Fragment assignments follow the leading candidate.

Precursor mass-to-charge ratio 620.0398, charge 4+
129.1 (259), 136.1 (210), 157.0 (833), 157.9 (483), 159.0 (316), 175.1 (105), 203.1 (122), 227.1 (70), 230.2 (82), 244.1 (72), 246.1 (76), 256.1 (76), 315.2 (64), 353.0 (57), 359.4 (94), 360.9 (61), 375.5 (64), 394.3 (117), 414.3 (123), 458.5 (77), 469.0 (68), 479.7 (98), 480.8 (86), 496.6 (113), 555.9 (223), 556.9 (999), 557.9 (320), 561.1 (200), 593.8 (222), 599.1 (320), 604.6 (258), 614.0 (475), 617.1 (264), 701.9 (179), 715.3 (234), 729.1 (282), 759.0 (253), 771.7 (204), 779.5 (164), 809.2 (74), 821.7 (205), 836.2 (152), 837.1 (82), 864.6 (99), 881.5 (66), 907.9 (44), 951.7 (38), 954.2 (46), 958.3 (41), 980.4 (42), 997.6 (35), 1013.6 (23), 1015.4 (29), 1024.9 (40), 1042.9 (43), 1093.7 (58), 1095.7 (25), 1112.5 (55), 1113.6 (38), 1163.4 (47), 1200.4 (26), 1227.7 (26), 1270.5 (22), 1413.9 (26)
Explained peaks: y9 = 958.3, y9^2+ = 479.7, y10 +G = 1015.4, y11 +P = 1112.5, y11^2+ = 556.9, y12 +D = 1227.7, y12^2+ = 614.0, y15^2+ +TTS = 759.0, y21^3+ = 701.9, b2 +DS = 203.1, b12 = 1163.4, b20^2+ = 954.2, y1-H2O = 157.0, y10-H2O = 997.6, y22-H2O^2+ = 1093.7, b3-H2O = 256.1, a3 = 246.1, y1 or a2 = 175.1, y11 M+1 = 1113.6
Best hit: DSATKDQASGTTSDPGSKN[Deamidated]GEPLGR, likely, 70%

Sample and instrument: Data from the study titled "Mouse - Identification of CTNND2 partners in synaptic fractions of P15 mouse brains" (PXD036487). Material from Mus musculus was analysed. Sample conditions: strain: Swiss; material: brain synaptic membrane fraction; time: postnatal day 15. Digestion of the proteins employed trypsin. The instrument in this experiment was Orbitrap Fusion; ions were fragmented by HCD. MS2 resolution: low (0.5 m/z tolerance).